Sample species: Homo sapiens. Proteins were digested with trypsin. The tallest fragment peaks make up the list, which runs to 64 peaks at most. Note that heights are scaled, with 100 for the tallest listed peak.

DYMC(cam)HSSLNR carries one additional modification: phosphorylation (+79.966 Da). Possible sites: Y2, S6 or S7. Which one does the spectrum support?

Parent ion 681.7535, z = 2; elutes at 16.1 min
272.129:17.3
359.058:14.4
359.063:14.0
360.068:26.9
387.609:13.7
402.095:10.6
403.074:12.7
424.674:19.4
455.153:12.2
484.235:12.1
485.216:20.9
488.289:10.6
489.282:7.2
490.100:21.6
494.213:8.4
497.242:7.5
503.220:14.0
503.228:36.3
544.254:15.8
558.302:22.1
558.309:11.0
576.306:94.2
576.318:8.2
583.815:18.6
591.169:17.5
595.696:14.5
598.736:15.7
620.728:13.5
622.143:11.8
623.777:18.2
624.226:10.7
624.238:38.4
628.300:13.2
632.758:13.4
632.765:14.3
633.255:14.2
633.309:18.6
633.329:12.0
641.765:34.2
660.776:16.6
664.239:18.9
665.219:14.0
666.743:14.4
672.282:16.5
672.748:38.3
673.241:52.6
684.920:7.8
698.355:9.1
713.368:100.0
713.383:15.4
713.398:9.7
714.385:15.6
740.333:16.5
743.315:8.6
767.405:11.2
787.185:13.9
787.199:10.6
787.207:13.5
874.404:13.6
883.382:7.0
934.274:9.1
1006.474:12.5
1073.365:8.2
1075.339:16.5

DY(ph)MC(cam)HSSLNR, modified at Y2. The fragment evidence, b3 at 490.100, y5 at 576.306 and y6 at 713.368, agrees with Y2 but not with S6. Localization to Y2 is in line with b3 at 490.100, y5 at 576.306 and y6 at 713.368; localization to S7 is not.

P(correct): 0.99
Assigned peaks: y6 at 713.368; y5 at 576.306; precursor-NH3++ at 673.241; y9++ at 624.238; precursor-H2O++ at 672.748; y5-H2O at 558.302; b3 at 490.100; precursor-H3PO4++ at 632.765; b2 at 359.063; b5 at 787.199; y8-NH3++ at 494.213; y4 at 489.282